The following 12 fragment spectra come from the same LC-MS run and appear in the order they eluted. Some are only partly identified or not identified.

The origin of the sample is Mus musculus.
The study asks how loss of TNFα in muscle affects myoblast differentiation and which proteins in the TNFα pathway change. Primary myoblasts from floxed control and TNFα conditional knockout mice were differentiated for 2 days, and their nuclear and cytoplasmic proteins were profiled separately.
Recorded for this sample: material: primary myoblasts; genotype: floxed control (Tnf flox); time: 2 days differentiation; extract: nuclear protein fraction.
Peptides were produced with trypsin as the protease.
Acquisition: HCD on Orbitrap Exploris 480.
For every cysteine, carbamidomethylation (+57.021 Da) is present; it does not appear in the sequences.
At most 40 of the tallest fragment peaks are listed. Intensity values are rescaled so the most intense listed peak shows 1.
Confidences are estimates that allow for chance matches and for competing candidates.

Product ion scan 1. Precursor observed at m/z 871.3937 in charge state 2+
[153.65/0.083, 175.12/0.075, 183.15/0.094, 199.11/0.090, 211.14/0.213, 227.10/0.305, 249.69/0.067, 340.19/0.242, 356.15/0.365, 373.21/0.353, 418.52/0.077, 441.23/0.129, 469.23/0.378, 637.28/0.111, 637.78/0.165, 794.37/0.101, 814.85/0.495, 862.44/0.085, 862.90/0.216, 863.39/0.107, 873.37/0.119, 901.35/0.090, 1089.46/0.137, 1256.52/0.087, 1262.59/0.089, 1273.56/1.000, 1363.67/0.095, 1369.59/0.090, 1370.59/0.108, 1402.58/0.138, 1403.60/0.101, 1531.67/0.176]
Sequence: LPEEPSSEDEQQPEK (0.90)
Chemical formula: C72H112N18O32
Precursor error: +2.2 ppm
From protein: Intersectin-1 (Itsn1, Q9Z0R4)
Residues the ladder does not order: P5-S6, S7-Q12, P13-K15
Identified fragments:
m/z 1273.56: y11
m/z 814.85: y14(2+)
m/z 469.23: b4
m/z 356.15: PEE internal
m/z 373.21: y3
m/z 227.10: PE internal
m/z 340.19: b3
m/z 211.14: b2
m/z 1531.67: y13
m/z 637.78: y11(2+)+i
m/z 1402.58: y12
m/z 1089.46: y9
m/z 441.23: a4
m/z 637.28: y11(2+)
m/z 1370.59: b12+i
m/z 183.15: a2
m/z 199.11: PE-CO internal
m/z 1369.59: b12
m/z 1256.52: y11-NH3

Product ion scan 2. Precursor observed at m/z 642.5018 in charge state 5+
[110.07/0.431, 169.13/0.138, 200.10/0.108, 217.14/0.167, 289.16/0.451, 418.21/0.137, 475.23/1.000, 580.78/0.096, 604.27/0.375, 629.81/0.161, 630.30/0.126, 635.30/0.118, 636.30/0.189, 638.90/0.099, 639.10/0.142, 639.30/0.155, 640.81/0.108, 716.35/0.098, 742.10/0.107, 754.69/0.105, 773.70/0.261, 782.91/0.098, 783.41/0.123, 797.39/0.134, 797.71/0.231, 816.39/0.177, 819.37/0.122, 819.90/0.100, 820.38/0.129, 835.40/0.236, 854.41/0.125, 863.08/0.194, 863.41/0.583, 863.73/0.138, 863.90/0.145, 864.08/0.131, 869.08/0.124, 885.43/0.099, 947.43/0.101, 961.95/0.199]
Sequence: LMHSHAGVGMAGHPGLSQHLQDGAGGTEGEGGR (0.90)
Chemical formula: C131H206N46O45S2
Precursor error: +1.2 ppm
From protein: Pre-B-cell leukemia transcription factor 1 (Pbx1, P41778)
Residues the ladder does not order: L1-H13, P14-Q21, G31-R33
Identified fragments:
m/z 475.23: y5
m/z 289.16: y3
m/z 110.07: immonium H
m/z 604.27: y6
m/z 773.70: b23(3+)
m/z 835.40: b26(3+)
m/z 797.71: b24(3+)+i
m/z 961.95: y20(2+)
m/z 816.39: b25(3+)
m/z 217.14: a2
m/z 639.30: p-NH3(5+)+i
m/z 639.10: p-NH3(5+)
m/z 418.21: y4
m/z 797.39: b24(3+)
m/z 869.08: b27(3+)
m/z 819.37: y9
m/z 754.69: b22(3+)
m/z 947.43: y11
m/z 638.90: p-H2O(5+)
m/z 716.35: b21(3+)

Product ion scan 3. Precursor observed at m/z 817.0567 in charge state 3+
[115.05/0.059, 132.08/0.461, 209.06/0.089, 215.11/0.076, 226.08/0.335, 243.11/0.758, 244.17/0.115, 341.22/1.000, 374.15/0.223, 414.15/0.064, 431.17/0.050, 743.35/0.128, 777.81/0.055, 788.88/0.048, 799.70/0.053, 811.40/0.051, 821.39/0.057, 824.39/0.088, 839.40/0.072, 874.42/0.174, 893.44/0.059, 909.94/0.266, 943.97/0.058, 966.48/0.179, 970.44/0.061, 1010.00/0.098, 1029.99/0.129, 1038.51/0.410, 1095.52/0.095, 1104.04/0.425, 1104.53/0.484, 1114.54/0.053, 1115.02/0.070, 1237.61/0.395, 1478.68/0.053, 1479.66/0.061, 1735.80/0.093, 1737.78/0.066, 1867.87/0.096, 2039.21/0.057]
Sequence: NQMGSLATANSHPTNNENVQPPK (0.90)
Chemical formula: C100H161N33O37S
Precursor error: +1.3 ppm
From protein: SEC24 homolog B, COPII coat complex component (Sec24b, Q80ZX0)
Residues the ladder does not order: N1-Q2, A7-A9, N10-H12, P13-Q20, P22-K23
Identified fragments:
m/z 341.22: y3
m/z 243.11: b2
m/z 1104.04: y21(2+)
m/z 1038.51: y20(2+)
m/z 1237.61: y11
m/z 226.08: b2-NH3
m/z 909.94: y17(2+)
m/z 374.15: b3
m/z 966.48: y18(2+)
m/z 874.42: b9
m/z 1029.99: y20-NH3(2+)
m/z 244.17: y2
m/z 1010.00: y19(2+)
m/z 1095.52: y21-NH3(2+)
m/z 215.11: a2
m/z 414.15: b4-NH3
m/z 970.44: b10-H2O
m/z 431.17: b4

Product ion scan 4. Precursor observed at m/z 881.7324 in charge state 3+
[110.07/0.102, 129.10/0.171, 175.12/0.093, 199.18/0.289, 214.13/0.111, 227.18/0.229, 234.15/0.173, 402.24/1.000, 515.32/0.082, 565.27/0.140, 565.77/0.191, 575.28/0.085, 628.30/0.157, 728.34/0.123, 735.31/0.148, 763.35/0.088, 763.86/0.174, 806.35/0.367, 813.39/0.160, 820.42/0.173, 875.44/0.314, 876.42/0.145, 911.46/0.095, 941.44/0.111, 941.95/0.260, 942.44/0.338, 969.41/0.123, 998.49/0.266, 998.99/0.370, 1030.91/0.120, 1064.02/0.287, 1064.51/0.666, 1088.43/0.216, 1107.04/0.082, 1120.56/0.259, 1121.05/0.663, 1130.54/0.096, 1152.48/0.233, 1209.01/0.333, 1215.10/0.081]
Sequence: LIIKDCRLEDECEYACGVEDR (0.90)
Chemical formula: C108H175N31O40S3
Precursor error: -0.8 ppm
From protein: Titin (Ttn, A2ASS6)
Residues the ladder does not order: C6-E13, G17-D20
Identified fragments:
m/z 806.35: y7
m/z 1209.01: y19(2+)
m/z 199.18: a2
m/z 1152.48: y18(2+)
m/z 227.18: b2
m/z 1088.43: y17(2+)
m/z 735.31: y6
m/z 969.41: y8
m/z 1030.91: y16(2+)
m/z 175.12: y1
m/z 575.28: y5

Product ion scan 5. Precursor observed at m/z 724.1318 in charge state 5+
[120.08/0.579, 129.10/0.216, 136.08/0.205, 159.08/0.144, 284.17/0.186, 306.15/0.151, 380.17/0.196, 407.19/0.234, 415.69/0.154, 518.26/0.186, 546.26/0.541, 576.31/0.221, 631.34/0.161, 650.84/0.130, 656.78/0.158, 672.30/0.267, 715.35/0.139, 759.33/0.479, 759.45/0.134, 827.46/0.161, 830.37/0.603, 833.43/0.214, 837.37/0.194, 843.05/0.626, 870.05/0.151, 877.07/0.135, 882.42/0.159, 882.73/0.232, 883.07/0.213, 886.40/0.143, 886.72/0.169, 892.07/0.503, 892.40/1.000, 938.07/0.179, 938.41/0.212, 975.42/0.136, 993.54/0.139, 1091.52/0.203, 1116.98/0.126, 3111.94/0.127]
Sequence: KYQGVTQGFYTIHSCFGGHNEDFIASGSEDHK (0.90)
Chemical formula: C159H226N44O52S
Precursor error: +3.1 ppm
From protein: WD repeat-containing protein 26 (Wdr26, Q8C6G8)
Residues the ladder does not order: K1-V5, T6-Q7, G8-F9, Y10-D22, G27-D30, H31-K32
Identified fragments:
m/z 892.40: b23(3+)+i
m/z 843.05: b22(3+)
m/z 830.37: y8
m/z 120.08: immonium F
m/z 892.07: b23(3+)
m/z 759.33: y7
m/z 672.30: y6
m/z 576.31: b5
m/z 129.10: y1-H2O
m/z 136.08: immonium Y
m/z 380.17: y7(2+)
m/z 284.17: y2
m/z 938.07: y25(3+)
m/z 415.69: y8(2+)
m/z 870.05: y23(3+)
m/z 159.08: AS internal

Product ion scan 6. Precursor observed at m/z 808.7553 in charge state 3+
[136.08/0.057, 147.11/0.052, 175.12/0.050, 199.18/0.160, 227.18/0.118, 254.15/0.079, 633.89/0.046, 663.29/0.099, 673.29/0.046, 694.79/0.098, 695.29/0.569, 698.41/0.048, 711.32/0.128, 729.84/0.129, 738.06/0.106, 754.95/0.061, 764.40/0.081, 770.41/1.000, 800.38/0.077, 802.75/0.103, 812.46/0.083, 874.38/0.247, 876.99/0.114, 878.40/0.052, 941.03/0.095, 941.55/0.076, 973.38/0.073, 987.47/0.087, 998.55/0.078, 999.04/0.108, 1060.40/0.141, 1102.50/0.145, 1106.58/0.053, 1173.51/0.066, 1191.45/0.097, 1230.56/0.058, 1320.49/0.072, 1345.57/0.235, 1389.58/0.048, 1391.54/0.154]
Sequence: DPSEDKEDIEGNLLRPTGVALR (0.90)
Chemical formula: C102H170N30O38
Precursor error: +6.1 ppm
From protein: Dysferlin (Dysf, Q9ESD7)
Residues the ladder does not order: S3-E4, G11-L21
Identified fragments:
m/z 770.41: y21(3+)
m/z 876.99: y16(2+)
m/z 999.04: y18(2+)+i
m/z 738.06: y20(3+)
m/z 802.75: p-H2O(3+)
m/z 941.03: y17(2+)
m/z 812.46: y15(2+)
m/z 998.55: y18(2+)
m/z 754.95: y14(2+)
m/z 1106.58: y20(2+)
m/z 175.12: y1
m/z 698.41: y13(2+)
m/z 633.89: y12(2+)

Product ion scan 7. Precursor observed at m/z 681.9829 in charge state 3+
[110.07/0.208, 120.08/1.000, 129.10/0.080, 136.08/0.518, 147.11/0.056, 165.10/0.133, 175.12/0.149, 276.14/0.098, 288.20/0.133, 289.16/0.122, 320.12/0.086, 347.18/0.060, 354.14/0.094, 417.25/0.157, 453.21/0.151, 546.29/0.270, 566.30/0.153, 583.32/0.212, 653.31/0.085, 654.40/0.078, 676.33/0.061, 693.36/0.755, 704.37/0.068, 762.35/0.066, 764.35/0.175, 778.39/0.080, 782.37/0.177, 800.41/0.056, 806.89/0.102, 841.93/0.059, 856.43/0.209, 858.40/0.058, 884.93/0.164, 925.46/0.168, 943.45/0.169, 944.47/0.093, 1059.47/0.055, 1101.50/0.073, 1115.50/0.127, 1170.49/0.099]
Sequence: SEHVLSEFGDSYFEELR (0.99)
Chemical formula: C91H130N22O32
Precursor error: +2.3 ppm
From protein: Rho guanine nucleotide exchange factor 25 (Arhgef25, Q9CWR0)
Residues the ladder does not order: S1-H3, S6-E7, G9-D10
Identified fragments:
m/z 120.08: immonium F
m/z 693.36: y5
m/z 136.08: immonium Y
m/z 546.29: y4
m/z 856.43: y6
m/z 110.07: immonium H
m/z 782.37: b7
m/z 764.35: b7-H2O
m/z 943.45: y7
m/z 417.25: y3
m/z 566.30: b5
m/z 453.21: b4
m/z 175.12: y1
m/z 288.20: y2
m/z 1115.50: y9
m/z 1170.49: b11-H2O
m/z 354.14: b3
m/z 320.12: FGD internal
m/z 1101.50: b10
m/z 676.33: y5-NH3
m/z 347.18: y5(2+)

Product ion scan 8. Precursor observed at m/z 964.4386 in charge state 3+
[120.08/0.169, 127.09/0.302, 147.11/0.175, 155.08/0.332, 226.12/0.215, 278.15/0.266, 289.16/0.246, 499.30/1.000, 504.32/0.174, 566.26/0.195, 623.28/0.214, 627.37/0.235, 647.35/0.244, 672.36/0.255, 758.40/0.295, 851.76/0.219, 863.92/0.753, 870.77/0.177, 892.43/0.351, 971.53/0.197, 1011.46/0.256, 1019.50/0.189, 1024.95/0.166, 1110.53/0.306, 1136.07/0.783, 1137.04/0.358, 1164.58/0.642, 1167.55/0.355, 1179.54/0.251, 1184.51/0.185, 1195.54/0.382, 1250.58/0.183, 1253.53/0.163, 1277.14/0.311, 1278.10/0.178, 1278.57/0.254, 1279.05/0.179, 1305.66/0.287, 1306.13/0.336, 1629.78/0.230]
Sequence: AGGAESGPEEDALSLGAEACNFMQPLGGR (0.90)
Chemical formula: C119H187N35O45S2
Precursor error: +2.7 ppm
From protein: Synaptopodin 2-like protein (Synpo2l, Q8BWB1)
Residues the ladder does not order: A1-L13, S14-E18, N21-F22, P25-L26, G27-R29
Identified fragments:
m/z 499.30: y5
m/z 758.40: y7
m/z 1179.54: y10
m/z 289.16: y3
m/z 627.37: y6
m/z 1019.50: y9
m/z 1184.51: b13
m/z 1250.58: y11
m/z 120.08: immonium F
m/z 1253.53: b14-H2O
Likely also present: GPEGPQGPPGHVGPPGPDECEILDIIMK, charge 3, m/z 965.14; its peaks: y1 147.11, b2 155.08, y2 278.15, y4 504.32, b6 566.26, b7 623.28, b11 1011.46, b12 1110.53, b13 1167.55, y14 1629.78

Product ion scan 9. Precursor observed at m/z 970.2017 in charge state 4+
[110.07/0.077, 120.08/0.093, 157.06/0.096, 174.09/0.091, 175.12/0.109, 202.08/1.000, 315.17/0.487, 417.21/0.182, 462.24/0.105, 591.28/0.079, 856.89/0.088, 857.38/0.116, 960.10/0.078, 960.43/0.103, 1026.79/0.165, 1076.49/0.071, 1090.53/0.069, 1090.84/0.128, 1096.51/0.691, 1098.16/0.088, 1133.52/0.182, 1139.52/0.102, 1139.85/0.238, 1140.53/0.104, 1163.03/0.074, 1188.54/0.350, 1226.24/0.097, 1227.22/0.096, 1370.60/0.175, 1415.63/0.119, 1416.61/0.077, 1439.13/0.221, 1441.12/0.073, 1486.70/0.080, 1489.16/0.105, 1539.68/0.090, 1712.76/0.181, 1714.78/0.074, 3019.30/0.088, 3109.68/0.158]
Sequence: SNLFEPITVHSQSDWISSHPEAPQDFEQFFSDR (0.90)
Chemical formula: C174H245N45O57
Precursor error: +3.1 ppm
From protein: Archaemetzincin-2 (Amz2, Q400C8)
Residues the ladder does not order: S1-N2, P6-V9, S11-H19, P20-A22, P23-D32
Identified fragments:
m/z 202.08: b2
m/z 1096.51: y28(3+)
m/z 315.17: b3
m/z 1188.54: y30(3+)
m/z 1139.85: y29(3+)+i
m/z 1439.13: y24(2+)
m/z 1712.76: y14
m/z 1370.60: y23(2+)
m/z 1415.63: y11
m/z 175.12: y1
m/z 462.24: b4
m/z 960.43: y16-NH3(2+)
m/z 1139.52: y29(3+)
m/z 1226.24: y31(3+)
m/z 120.08: immonium F
m/z 174.09: a2
m/z 856.89: y14(2+)
m/z 591.28: b5
m/z 110.07: immonium H

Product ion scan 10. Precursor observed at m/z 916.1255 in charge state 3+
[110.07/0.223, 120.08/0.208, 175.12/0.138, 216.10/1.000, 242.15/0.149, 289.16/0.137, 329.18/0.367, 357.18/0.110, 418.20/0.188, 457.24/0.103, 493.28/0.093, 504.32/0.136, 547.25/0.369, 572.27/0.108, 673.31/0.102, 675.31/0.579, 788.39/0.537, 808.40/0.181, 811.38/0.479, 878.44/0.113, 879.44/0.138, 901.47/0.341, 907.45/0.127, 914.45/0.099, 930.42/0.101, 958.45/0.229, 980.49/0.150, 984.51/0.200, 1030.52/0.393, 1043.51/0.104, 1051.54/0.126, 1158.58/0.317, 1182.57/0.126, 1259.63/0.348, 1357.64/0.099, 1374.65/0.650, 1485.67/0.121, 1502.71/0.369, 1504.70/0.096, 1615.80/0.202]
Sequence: SYLIHAGLEPLTFTNMFPSWEHR (0.60)
Identified fragments:
m/z 811.38: y6
m/z 958.45: y7
m/z 110.07: immonium H
m/z 120.08: immonium F
m/z 984.51: b9
m/z 175.12: y1
m/z 1051.54: b19-H2O(2+)

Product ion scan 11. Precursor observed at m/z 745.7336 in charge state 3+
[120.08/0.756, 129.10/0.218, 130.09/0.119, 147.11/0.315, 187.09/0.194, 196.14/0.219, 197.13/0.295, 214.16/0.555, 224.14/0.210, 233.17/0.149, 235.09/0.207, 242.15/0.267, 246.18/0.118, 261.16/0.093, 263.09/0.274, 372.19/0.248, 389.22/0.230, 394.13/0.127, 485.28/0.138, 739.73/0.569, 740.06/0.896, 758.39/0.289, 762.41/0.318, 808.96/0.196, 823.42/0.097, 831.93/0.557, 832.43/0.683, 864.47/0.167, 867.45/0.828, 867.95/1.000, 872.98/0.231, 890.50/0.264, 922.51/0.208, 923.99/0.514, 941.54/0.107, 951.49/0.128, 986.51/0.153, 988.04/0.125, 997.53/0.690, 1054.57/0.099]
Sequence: QLFLAFNTLMDRPLEEAVK (0.90)
Chemical formula: C102H163N25O29S
Precursor error: +0.9 ppm
From protein: Dedicator of cytokinesis protein 5 (Dock5, B2RY04)
Residues the ladder does not order: Q1-L2, N7-D11, R12-A17
Identified fragments:
m/z 867.95: y15(2+)+i
m/z 740.06: p-NH3(3+)
m/z 867.45: y15(2+)
m/z 120.08: immonium F
m/z 997.53: y17(2+)
m/z 832.43: y14(2+)+i
m/z 739.73: p-H2O(3+)
m/z 831.93: y14(2+)
m/z 214.16: a2
m/z 923.99: y16(2+)
m/z 147.11: y1
m/z 758.39: y13(2+)
m/z 242.15: b2
m/z 372.19: b3-NH3
m/z 389.22: b3
m/z 129.10: y1-H2O
m/z 224.14: b2-H2O
m/z 986.51: b17-H2O(2+)
m/z 233.17: LF-CO internal
m/z 485.28: b4-NH3
m/z 130.09: y1-NH3
m/z 246.18: y2
m/z 941.54: y8
m/z 823.42: y14-NH3(2+)
m/z 261.16: LF internal

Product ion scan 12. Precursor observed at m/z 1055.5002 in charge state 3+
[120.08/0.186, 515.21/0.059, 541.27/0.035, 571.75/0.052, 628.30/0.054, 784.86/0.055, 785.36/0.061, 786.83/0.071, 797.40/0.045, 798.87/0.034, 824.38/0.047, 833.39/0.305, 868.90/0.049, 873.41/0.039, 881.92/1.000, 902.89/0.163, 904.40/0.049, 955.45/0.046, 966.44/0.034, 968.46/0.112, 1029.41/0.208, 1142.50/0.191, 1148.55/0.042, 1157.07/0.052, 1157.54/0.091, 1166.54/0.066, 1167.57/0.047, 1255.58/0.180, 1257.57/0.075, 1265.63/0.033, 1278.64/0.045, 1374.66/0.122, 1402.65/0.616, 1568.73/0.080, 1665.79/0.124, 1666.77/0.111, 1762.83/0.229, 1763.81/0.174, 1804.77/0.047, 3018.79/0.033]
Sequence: RTPADDEEDILFPPPTLTDEDFSPFGSR (0.90)
Chemical formula: C140H206N34O50
Precursor error: +5.2 ppm
From protein: WASH complex subunit 2 (Washc2, Q6PGL7)
Residues the ladder does not order: R1-D5, D6-D9, P15-D21, F22-R28
Identified fragments:
m/z 881.92: y16(2+)
m/z 1402.65: b12
m/z 833.39: y15(2+)
m/z 1762.83: y16
m/z 1029.41: b9
m/z 1142.50: b10
m/z 120.08: immonium F
m/z 1255.58: b11
m/z 1665.79: y15
m/z 1374.66: a12
m/z 1568.73: y14
m/z 785.36: y14(2+)+i
m/z 515.21: b9(2+)
m/z 784.86: y14(2+)
m/z 628.30: b11(2+)
m/z 571.75: b10(2+)
m/z 824.38: y15-H2O(2+)
m/z 955.45: y17(2+)
m/z 797.40: y7
m/z 873.41: y16-NH3(2+)
m/z 541.27: b5